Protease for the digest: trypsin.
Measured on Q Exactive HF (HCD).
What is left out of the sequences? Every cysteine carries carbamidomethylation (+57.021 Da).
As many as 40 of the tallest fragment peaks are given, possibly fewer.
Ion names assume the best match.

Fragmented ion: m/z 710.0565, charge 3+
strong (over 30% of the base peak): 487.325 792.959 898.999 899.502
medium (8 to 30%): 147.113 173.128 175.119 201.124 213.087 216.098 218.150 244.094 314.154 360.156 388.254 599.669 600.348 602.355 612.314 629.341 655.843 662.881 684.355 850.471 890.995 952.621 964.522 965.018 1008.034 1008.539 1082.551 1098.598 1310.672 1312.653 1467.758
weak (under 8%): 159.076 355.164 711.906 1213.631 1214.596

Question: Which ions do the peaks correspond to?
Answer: 147.113: y1, 218.150: y2, 388.254: y4, 487.325: y5, 602.355: y6, 662.881: y12^2+, 792.959: y14^2+, 850.471: y15^2+, 898.999: y16^2+, 599.669: y16^3+, 964.522: y17^2+, 1008.034: y18^2+, 201.124: b2, 314.154: b3-18, 173.128: a2, 213.087: internal PD, 216.098: internal QD-28, 244.094: internal QD, 360.156: internal PDF, 629.341: internal PDFLR, 899.502: y16^2+ isotope, 965.018: y17^2+ isotope, 1008.539: y18^2+ isotope

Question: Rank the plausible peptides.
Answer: LSMPDFLRPLQDLDVGLAK
Est. probability: 99%
Runners-up: -